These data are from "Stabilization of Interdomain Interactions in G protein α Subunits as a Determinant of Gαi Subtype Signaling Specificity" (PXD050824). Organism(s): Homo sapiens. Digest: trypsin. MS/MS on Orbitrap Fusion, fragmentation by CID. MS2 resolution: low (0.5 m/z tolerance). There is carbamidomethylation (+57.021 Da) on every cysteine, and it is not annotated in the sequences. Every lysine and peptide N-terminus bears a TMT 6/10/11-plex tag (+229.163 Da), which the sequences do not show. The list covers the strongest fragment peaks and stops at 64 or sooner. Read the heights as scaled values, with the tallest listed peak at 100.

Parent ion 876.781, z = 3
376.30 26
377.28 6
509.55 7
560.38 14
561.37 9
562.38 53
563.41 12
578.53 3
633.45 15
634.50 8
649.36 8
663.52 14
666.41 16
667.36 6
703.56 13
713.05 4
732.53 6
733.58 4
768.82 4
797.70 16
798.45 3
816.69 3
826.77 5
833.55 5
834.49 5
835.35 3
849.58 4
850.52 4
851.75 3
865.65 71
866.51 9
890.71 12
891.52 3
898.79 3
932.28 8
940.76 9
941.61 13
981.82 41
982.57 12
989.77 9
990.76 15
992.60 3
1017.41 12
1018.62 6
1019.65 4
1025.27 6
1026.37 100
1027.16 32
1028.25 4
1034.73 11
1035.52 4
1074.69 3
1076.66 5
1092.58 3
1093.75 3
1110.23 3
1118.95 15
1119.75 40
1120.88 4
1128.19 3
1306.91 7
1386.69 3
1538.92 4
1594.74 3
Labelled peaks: 376.30 [y1] | 562.38 [y2] | 633.45 [y3] | 732.53 [y4] | 833.55 [y5] | 1092.58 [y7] | 981.82 [y17^2] | 1017.41 [y18^2] | 1118.95 [y20^2] | 666.41 [b4] | 834.49 [b6] | 768.82 [b14^2] | 797.70 [b15^2] | 1074.69 [y7-H2O] | 703.56 [b13-H2O^2] | 989.77 [b18-H2O^2] | 1025.27 [b19-H2O^2] | 377.28 [y1 13C] | 563.41 [y2 13C] | 667.36 [b4 13C] | 733.58 [y4 13C] | 835.35 [b6 13C] | 1093.75 [y7 13C]
Matches:
- YDSAPATDGSGTALGW(+15.99)TVAWK 50%
- YDSAPATDGSGTALGWTVAW(+15.99)K 25%
Measured neutral mass: 2627.321 Da